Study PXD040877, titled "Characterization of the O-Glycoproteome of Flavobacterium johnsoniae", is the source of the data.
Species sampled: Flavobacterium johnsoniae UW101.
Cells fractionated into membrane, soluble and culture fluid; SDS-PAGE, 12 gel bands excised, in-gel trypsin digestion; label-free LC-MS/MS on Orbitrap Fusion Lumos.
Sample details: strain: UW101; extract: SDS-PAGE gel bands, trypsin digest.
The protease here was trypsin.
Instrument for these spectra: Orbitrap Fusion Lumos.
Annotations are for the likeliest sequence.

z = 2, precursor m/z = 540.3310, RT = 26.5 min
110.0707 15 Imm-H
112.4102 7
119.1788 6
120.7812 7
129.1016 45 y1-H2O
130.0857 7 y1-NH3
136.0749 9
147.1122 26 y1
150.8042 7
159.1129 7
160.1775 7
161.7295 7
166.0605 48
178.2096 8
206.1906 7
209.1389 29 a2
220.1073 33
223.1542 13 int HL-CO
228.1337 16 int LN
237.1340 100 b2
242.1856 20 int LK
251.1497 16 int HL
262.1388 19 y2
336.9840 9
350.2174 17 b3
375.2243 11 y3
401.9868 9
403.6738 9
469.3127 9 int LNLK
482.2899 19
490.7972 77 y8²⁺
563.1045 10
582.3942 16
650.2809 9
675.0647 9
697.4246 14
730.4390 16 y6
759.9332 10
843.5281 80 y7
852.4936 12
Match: VHLNLKLDK
Probability: 99%
Error: -2.3 ppm
Neutral mass: 1078.647 Da